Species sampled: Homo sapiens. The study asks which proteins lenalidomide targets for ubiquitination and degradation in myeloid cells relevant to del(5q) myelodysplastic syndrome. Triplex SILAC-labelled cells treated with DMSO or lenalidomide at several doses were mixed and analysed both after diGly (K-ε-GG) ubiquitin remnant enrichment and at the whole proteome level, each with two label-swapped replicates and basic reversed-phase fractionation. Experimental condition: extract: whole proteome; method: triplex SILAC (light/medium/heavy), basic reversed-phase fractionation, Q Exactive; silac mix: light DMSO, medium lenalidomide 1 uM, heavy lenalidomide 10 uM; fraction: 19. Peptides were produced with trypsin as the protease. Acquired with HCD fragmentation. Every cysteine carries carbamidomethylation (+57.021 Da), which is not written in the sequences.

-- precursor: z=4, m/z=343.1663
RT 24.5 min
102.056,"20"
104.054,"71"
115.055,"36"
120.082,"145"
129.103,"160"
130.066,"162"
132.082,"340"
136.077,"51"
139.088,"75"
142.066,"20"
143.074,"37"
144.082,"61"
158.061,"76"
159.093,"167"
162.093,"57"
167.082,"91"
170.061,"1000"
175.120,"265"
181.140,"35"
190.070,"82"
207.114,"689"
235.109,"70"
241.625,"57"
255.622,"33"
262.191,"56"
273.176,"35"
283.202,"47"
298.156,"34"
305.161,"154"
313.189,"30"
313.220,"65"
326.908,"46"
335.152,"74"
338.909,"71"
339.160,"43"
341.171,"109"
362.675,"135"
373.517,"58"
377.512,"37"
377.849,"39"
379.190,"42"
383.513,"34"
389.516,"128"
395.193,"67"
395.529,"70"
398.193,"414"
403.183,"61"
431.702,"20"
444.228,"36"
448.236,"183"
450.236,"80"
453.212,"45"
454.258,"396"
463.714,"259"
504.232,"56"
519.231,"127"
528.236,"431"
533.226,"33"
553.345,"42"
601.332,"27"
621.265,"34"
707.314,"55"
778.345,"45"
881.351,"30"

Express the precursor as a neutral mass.
1368.636 Da = 4 × (m/z − 1.00728).

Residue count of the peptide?
It has 10 residues.

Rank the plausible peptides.
WKEMADRYDR
Estimated probability: 99%

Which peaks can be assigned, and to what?
528.236 = y8(2+); 398.193 = y6(2+); 175.120 = y1; 463.714 = y7(2+); 159.093 = imm W; 305.161 = y4(2+); 362.675 = y5(2+); 519.231 = y8-H2O(2+); 104.054 = imm M; 338.909 = precursor-NH3(4+); 395.529 = y9(3+) 13C; 395.193 = y9(3+); 707.314 = y5-NH3; 136.077 = imm Y; 453.212 = y3; 339.160 = precursor-NH3(4+) 13C; 444.228 = b3; 298.156 = b2-NH3; 102.056 = imm E

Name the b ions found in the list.
b3.

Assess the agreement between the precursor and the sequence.
m/z calculated: 343.1634. Resulting error: +8.5 ppm.

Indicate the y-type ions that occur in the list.
y1, y3, y4, y5, y6, y7, y8 and y9.

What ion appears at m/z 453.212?
The ion y3 accounts for m/z 453.212: the last 3 residues (YDR), charge 1+.